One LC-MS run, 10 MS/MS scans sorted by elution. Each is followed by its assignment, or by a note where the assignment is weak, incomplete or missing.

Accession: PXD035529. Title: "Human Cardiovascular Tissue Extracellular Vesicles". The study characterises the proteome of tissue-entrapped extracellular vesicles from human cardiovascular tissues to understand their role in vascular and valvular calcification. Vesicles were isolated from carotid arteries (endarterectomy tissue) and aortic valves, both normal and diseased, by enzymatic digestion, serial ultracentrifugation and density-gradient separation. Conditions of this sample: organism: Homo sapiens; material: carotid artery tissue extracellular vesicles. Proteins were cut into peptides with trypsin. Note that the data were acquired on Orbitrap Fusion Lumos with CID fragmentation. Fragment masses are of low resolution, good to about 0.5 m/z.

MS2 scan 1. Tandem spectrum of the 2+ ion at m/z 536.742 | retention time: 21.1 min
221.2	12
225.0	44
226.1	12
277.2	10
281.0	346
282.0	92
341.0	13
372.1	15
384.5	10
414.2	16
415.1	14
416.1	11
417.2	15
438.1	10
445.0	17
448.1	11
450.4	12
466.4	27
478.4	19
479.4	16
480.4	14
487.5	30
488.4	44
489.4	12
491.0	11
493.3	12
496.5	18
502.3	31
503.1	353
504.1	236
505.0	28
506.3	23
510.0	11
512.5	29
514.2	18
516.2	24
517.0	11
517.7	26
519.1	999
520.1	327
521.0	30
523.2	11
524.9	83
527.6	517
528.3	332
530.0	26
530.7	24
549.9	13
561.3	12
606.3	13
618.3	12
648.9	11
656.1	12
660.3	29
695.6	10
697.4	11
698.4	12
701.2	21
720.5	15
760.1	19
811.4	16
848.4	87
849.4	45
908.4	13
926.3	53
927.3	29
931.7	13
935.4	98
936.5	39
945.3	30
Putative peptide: HSFYM[Dioxidation]LDK
Assignment confidence: 85%
Other candidates: none
Mods: dioxidation on M5; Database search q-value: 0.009; Measured neutral mass: 1071.469 Da
Explained peaks:
| m/z | ion |
|---|---|
| 225.0 | b2 |
| 527.6 | precursor-H2O^2 |
| 701.2 | y5 |
| 848.4 | y6 |
| 849.4 | y6 13C |
| 926.3 | b7 |
| 927.3 | b7 13C |
| 935.4 | y7 |
| 936.5 | y7 13C |

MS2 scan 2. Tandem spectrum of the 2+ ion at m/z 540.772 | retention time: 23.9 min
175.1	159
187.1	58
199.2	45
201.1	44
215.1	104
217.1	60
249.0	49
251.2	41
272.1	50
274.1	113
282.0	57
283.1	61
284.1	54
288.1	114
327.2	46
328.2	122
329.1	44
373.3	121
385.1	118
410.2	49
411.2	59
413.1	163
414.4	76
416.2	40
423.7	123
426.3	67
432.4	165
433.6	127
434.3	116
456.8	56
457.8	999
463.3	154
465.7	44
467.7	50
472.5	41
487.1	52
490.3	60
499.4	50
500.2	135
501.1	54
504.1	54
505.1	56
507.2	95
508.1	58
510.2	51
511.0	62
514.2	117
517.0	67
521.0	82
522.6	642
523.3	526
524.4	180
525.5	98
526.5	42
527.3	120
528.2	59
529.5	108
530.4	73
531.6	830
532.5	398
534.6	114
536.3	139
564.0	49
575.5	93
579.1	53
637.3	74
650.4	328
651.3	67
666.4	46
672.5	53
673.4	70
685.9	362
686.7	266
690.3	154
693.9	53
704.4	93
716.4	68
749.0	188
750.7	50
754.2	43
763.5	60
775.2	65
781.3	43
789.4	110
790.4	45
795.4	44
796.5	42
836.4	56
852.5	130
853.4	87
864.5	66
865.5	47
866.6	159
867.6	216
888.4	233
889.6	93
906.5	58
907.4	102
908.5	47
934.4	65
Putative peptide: ESTLNM[Dioxidation]VVR
Assignment confidence: 90%
Other candidates: none
Mods: dioxidation on M6; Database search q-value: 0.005; Measured neutral mass: 1079.529 Da
Explained peaks:
| m/z | ion |
|---|---|
| 175.1 | y1 |
| 199.2 | b2-H2O |
| 217.1 | b2 |
| 274.1 | y2 |
| 373.3 | y3 |
| 413.1 | b4-H2O |
| 527.3 | b5-H2O |
| 531.6 | precursor-H2O^2 |
| 536.3 | y4 |
| 650.4 | y5 |
| 651.3 | y5 13C |
| 690.3 | b6-H2O |
| 763.5 | y6 |
| 789.4 | b7-H2O |
| 864.5 | y7 |
| 865.5 | y7 13C |
| 888.4 | b8-H2O |
| 889.6 | b8-H2O 13C |
| 906.5 | b8 |

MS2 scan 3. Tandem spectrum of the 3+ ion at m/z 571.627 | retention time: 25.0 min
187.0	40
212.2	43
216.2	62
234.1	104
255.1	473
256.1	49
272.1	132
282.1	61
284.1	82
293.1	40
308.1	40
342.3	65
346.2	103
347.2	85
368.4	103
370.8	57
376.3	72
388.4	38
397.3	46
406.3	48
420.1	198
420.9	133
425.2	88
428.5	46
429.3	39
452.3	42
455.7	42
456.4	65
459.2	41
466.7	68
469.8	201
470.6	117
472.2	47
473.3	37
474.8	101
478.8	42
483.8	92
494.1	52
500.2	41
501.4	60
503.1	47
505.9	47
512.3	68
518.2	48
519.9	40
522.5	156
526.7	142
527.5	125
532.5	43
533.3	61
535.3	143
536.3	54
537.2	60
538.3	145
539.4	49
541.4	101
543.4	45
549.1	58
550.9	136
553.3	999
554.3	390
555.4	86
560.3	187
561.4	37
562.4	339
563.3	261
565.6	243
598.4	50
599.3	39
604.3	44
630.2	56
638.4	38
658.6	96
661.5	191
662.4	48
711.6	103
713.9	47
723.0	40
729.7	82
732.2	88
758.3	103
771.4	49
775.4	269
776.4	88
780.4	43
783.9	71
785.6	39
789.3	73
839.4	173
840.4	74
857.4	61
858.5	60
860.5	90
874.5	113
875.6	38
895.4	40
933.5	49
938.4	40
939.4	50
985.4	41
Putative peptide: AHLM[Oxidation]EIQVNGGTVAEK
Assignment confidence: 65%
Other candidates: AH[Oxidation]LMEIQVNGGTVAEK - 10%
Same sequence; the site is what is uncertain.
Measured neutral mass: 1711.859 Da
Explained peaks for the leading candidate:
| m/z | ion |
|---|---|
| 469.8 | b8^2 |
| 526.7 | b9^2 |
| 598.4 | b5 |
| 604.3 | y6 |
| 661.5 | y7 |
| 662.4 | y7 13C |
| 711.6 | b6 |
| 775.4 | y8 |
| 776.4 | y8 13C |
| 839.4 | b7 |
| 840.4 | b7 13C |
| 874.5 | y9 |
| 875.6 | y9 13C |
| 938.4 | b8 |

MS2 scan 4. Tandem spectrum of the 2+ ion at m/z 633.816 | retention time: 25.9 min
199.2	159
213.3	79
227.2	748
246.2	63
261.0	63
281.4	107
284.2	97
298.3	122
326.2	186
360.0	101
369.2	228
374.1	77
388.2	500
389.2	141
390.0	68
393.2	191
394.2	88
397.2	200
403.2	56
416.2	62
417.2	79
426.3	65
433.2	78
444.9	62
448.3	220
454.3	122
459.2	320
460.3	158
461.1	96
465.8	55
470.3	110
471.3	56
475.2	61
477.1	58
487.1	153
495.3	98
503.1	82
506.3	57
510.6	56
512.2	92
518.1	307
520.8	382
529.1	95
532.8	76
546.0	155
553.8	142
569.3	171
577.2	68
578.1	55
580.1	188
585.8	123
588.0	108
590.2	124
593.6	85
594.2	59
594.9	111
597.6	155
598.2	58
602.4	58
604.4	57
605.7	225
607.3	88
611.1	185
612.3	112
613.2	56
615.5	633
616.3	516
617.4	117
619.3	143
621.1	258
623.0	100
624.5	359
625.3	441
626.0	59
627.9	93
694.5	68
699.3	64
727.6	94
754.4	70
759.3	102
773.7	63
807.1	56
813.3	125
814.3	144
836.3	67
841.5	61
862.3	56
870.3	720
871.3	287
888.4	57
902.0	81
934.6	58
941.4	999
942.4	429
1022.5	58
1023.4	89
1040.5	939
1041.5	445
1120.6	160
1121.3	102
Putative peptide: ILVAGDSM[Dioxidation]DSVK
Assignment confidence: 90%
Other candidates: none
Mods: dioxidation on M8; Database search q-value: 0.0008; Measured neutral mass: 1265.617 Da
Explained peaks:
| m/z | ion |
|---|---|
| 199.2 | a2 |
| 227.2 | b2 |
| 246.2 | y2 |
| 298.3 | a3 |
| 326.2 | b3 |
| 369.2 | a4 |
| 397.2 | b4 |
| 426.3 | a5 |
| 448.3 | y4 |
| 454.3 | b5 |
| 520.8 | y10^2 |
| 569.3 | b6 |
| 594.2 | y5-NH3 |
| 611.1 | y5 |
| 624.5 | precursor-H2O^2 |
| 813.3 | y7 |
| 870.3 | y8 |
| 871.3 | y8 13C |
| 934.6 | b9 |
| 941.4 | y9 |
| 942.4 | y9 13C |
| 1022.5 | y10-H2O |
| 1023.4 | y10-NH3 |
| 1040.5 | y10 |
| 1041.5 | y10 13C |
| 1120.6 | b11 |

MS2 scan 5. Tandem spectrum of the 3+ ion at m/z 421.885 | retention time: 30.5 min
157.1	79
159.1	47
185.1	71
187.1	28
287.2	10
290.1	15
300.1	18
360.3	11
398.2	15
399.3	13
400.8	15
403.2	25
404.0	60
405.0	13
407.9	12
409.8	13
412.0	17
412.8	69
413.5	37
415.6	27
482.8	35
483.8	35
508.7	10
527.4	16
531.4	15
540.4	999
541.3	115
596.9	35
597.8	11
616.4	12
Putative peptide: ALDVM[Oxidation]VSTFHK
Assignment confidence: 35%
Other candidates: none
Measured neutral mass: 1262.633 Da
Explained peaks:
| m/z | ion |
|---|---|
| 157.1 | a2 |
| 185.1 | b2 |
| 482.8 | y8^2 |
| 540.4 | y9^2 |
| 596.9 | y10^2 |

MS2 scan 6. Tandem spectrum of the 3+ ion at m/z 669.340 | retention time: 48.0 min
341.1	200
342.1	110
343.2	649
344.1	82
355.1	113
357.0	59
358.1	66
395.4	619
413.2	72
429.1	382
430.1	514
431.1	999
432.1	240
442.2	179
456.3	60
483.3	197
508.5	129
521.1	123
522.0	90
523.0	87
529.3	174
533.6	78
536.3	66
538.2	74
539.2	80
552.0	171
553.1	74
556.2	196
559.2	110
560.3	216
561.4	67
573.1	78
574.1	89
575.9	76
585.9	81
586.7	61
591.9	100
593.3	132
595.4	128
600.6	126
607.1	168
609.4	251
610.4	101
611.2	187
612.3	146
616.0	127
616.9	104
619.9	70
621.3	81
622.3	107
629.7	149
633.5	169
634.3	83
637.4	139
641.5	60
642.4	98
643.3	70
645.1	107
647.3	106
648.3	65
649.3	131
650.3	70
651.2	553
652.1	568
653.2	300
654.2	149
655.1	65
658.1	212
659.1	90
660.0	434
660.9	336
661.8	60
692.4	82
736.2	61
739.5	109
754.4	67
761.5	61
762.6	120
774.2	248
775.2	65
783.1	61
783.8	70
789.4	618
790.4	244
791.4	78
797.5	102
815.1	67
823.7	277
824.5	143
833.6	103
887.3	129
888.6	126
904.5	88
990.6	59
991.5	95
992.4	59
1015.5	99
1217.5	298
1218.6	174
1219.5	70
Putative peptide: LVQAAQM[Dioxidation]LQSDPYSVPAR
Assignment confidence: 90%
Other candidates: none
Mods: dioxidation on M7; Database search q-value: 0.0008; Measured neutral mass: 2004.998 Da
Explained peaks:
| m/z | ion |
|---|---|
| 341.1 | b3 |
| 343.2 | y3 |
| 395.4 | y7^2 |
| 442.2 | y4 |
| 483.3 | b5 |
| 508.5 | b9^2 |
| 529.3 | y5 |
| 552.0 | b10^2 |
| 560.3 | y10^2 |
| 609.4 | b11^2 |
| 692.4 | y6 |
| 739.5 | b13^2 |
| 762.6 | y13^2 |
| 789.4 | y7 |
| 790.4 | y7 13C |
| 833.6 | y15^2 |
| 904.5 | y8 |
| 991.5 | y9 |
| 992.4 | y9 13C |
| 1015.5 | b9 |
| 1217.5 | b11 |
| 1218.6 | b11 13C |

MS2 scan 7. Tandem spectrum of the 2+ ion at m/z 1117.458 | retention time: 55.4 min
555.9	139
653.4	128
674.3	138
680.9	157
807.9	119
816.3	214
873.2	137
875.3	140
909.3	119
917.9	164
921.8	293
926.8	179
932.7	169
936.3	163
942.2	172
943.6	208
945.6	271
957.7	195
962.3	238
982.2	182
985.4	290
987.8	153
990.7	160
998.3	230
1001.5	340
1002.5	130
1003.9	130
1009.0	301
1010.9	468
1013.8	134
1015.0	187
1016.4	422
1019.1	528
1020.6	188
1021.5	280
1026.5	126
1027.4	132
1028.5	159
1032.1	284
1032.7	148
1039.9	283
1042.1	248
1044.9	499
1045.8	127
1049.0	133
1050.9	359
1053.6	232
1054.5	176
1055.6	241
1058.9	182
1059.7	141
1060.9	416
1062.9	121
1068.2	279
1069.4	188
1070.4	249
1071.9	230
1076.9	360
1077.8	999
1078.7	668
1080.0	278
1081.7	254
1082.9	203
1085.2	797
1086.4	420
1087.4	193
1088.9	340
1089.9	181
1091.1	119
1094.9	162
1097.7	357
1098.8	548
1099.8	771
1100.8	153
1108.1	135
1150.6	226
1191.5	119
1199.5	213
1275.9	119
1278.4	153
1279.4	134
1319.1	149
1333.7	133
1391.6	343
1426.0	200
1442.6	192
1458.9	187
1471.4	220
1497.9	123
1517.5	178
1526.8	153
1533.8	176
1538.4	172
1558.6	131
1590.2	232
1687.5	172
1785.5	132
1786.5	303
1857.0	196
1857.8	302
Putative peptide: ATFDEEEGRDEYDEVAM[Dioxidation]PV
Assignment confidence: 40%
Other candidates: none
Measured neutral mass: 2232.901 Da
Explained peaks:
| m/z | ion |
|---|---|
| 1150.6 | b10 |
| 1199.5 | y10 |
| 1442.6 | b12 |
| 1785.5 | b15 |

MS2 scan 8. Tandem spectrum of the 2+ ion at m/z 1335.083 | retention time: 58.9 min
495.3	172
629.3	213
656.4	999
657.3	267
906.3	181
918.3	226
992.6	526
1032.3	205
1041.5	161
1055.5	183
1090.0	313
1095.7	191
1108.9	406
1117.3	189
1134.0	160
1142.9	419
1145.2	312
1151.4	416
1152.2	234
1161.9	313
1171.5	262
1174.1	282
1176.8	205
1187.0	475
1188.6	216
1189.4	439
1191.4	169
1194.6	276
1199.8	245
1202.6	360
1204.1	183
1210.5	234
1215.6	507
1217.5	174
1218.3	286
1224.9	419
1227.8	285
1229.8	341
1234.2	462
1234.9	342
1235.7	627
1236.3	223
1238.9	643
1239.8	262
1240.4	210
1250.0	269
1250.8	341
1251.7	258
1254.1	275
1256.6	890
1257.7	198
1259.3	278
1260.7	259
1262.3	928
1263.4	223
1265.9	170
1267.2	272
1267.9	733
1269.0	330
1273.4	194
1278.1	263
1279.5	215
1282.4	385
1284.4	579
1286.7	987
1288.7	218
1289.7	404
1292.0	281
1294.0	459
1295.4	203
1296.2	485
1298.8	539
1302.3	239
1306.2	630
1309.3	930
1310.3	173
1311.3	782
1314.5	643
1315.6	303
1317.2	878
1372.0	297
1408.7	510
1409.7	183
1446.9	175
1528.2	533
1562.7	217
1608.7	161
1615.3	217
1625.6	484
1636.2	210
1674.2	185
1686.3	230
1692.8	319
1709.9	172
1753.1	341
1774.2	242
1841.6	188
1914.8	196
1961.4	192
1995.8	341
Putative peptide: YADIESSNYM[Oxidation]APYDNYVPSAPER selected as M+1
Assignment confidence: 25%
Other candidates: YADIESSNYMAP[Oxidation]YDNYVPSAPER selected as M+1 - 5%
Same sequence; the site is what is uncertain.
Measured neutral mass: 2668.151 Da (M+1 peak)
Explained peaks for the leading candidate:
| m/z | ion |
|---|---|
| 656.4 | y6 |
| 657.3 | y6 13C |
| 918.3 | y8 |
| 1032.3 | y9 |
| 1217.5 | y21^2 |
| 1608.7 | y14-NH3 or a14 |
| 1625.6 | y14 |

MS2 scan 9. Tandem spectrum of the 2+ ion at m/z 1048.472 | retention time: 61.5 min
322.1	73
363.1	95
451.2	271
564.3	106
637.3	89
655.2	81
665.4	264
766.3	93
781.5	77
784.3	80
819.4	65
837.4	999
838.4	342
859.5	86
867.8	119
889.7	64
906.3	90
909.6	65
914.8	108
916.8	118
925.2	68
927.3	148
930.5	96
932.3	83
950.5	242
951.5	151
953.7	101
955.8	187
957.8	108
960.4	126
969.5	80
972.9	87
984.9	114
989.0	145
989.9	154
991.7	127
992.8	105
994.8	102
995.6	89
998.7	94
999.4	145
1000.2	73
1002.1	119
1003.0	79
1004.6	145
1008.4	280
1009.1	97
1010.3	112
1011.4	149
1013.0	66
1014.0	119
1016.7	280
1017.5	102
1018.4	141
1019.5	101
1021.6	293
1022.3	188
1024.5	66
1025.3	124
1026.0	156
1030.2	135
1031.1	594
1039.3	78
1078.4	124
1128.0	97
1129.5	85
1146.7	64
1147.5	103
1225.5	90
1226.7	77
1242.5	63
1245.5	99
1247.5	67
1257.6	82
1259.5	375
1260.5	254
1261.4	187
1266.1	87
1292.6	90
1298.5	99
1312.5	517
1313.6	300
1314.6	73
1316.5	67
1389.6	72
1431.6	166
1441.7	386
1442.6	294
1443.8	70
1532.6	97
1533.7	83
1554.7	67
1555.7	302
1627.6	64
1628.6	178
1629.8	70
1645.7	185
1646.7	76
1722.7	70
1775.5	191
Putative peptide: M[Dioxidation]SQYLESM[Oxidation]QIGDTIEFR
Assignment confidence: 75%
Other candidates: none
Measured neutral mass: 2094.929 Da
Explained peaks:
| m/z | ion |
|---|---|
| 322.1 | y2 |
| 451.2 | y3 |
| 564.3 | y4 |
| 637.3 | b5-H2O |
| 655.2 | b5 |
| 665.4 | y5 |
| 766.3 | b6-H2O |
| 784.3 | b6 |
| 819.4 | y7-H2O |
| 837.4 | y7 |
| 838.4 | y7 13C |
| 859.5 | y14^2 |
| 950.5 | y8 |
| 951.5 | y8 13C |
| 1018.4 | b8 |
| 1019.5 | b8 13C |
| 1078.4 | y9 |
| 1225.5 | y10 |
| 1226.7 | y10 13C |
| 1242.5 | b10-NH3 |
| 1259.5 | b10 |
| 1260.5 | b10 13C |
| 1298.5 | b11-H2O |
| 1312.5 | y11 |
| 1313.6 | y11 13C |
| 1316.5 | b11 |
| 1431.6 | b12 |
| 1441.7 | y12 |
| 1442.6 | y12 13C |
| 1532.6 | b13 |
| 1533.7 | b13 13C |
| 1554.7 | y13 |
| 1627.6 | b14-H2O |
| 1628.6 | b14-NH3 |
| 1629.8 | b14-NH3 13C |
| 1645.7 | b14 |
| 1646.7 | b14 13C |

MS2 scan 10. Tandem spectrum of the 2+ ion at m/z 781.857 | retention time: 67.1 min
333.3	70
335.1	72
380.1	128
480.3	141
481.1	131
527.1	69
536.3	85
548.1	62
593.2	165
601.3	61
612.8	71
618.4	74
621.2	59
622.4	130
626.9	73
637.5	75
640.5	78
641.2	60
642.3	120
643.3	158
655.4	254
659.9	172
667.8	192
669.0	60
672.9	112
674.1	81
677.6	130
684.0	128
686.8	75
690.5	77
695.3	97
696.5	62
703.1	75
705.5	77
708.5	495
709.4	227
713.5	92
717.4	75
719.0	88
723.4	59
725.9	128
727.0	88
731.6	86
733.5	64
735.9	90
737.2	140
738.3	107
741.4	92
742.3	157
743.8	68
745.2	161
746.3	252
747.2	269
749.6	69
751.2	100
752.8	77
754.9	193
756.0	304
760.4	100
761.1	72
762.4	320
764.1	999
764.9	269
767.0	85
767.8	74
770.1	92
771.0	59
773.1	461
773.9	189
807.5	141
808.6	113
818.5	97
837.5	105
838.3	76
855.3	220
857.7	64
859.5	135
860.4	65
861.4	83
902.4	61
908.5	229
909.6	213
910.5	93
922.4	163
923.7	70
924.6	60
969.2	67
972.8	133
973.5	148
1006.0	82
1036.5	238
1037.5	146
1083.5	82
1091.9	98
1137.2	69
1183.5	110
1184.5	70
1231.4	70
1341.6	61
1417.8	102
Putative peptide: TDM[Dioxidation]FQTVDLFEGK
Assignment confidence: 90%
Other candidates: none
Mods: dioxidation on M3; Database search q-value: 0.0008; Measured neutral mass: 1561.699 Da
Explained peaks:
| m/z | ion |
|---|---|
| 333.3 | y3 |
| 380.1 | b3 |
| 480.3 | y4 |
| 527.1 | b4 |
| 593.2 | y5 |
| 655.4 | b5 |
| 690.5 | y6-H2O |
| 708.5 | y6 |
| 709.4 | y6 13C |
| 731.6 | y12^2 |
| 756.0 | b6 |
| 773.1 | precursor-H2O^2 |
| 807.5 | y7 |
| 855.3 | b7 |
| 908.5 | y8 |
| 1036.5 | y9 |
| 1037.5 | y9 13C |
| 1083.5 | b9 |
| 1183.5 | y10 |
| 1184.5 | y10 13C |
| 1341.6 | b11-H2O |